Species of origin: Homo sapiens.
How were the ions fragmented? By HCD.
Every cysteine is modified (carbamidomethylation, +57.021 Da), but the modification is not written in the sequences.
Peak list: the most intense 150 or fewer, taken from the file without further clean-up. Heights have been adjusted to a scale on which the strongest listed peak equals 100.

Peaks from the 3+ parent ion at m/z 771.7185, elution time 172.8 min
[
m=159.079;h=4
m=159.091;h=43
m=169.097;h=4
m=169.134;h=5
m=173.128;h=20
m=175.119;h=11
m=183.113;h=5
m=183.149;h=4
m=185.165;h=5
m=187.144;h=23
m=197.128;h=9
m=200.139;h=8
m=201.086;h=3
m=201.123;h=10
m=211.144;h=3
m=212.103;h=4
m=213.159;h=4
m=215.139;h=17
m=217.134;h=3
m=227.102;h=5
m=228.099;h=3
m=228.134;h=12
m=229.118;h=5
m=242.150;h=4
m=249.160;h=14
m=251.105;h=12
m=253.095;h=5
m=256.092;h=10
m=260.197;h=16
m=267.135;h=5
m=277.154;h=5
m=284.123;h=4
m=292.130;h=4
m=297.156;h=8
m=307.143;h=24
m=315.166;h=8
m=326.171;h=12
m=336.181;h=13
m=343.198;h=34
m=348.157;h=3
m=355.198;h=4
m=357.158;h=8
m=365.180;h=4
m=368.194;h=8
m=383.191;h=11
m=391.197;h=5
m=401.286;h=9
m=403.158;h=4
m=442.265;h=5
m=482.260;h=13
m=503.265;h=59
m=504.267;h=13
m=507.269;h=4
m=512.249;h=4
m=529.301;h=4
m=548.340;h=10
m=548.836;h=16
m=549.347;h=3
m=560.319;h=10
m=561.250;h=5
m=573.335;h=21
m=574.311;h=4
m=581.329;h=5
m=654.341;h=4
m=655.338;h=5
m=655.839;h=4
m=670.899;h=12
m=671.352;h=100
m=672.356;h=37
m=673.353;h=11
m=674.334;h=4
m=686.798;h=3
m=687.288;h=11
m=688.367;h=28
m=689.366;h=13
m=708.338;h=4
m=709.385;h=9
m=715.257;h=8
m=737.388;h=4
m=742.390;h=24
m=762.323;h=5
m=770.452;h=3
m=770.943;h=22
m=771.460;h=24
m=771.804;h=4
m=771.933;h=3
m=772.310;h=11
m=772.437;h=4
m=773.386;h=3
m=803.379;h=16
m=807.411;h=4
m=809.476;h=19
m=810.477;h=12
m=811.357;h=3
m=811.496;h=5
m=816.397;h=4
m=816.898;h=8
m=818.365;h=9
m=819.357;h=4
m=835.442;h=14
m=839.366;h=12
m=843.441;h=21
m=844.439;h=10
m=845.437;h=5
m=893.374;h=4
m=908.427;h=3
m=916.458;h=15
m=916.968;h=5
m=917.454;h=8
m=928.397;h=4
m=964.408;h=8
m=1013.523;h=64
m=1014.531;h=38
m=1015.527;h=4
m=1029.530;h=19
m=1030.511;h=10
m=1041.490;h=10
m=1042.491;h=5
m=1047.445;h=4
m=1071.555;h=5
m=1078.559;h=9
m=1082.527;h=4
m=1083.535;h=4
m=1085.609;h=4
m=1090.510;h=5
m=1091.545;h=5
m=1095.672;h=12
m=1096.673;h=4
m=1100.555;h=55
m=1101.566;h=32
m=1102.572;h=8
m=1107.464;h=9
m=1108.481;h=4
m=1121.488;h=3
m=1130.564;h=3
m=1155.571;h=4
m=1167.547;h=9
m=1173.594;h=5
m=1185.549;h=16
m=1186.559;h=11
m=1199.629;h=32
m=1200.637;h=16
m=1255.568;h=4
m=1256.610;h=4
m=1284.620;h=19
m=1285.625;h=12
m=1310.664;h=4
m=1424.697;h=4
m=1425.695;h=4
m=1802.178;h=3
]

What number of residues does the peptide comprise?
It has 22 residues.

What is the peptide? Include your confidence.
VGPEVVQCTASGVWTAPAPVCK 99%

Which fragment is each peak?
159.091 W immonium, 284.123 internal GPE, 307.143 y2, 315.166 internal ASGV, 326.171 internal PEV, 336.181 y6²⁺, 355.198 a4, 357.158 internal PVC, 365.180 b4-H2O, 383.191 b4, 482.260 b5, 503.265 y4, 504.267 y4 iso1, 581.329 b6, 671.352 y6, 672.356 y6 iso1, 673.353 y6 iso2, 709.385 b7, 742.390 y7, 843.441 y8, 844.439 y8 iso1, 845.437 y8 iso2, 916.458 y17²⁺, 916.968 y17²⁺ iso1, 1029.530 y9, 1030.511 y19²⁺, 1041.490 b10, 1042.491 b10 iso1, 1167.547 b12-H2O, 1185.549 b12, 1186.559 b12 iso1, 1284.620 b13, 1285.625 b13 iso1
Another precursor seems to contribute: AVAHVDDMPNALSALSDLHAHK [z=3] - 242.150 b3, 807.411 y7, 839.366 b8, 1078.559 y10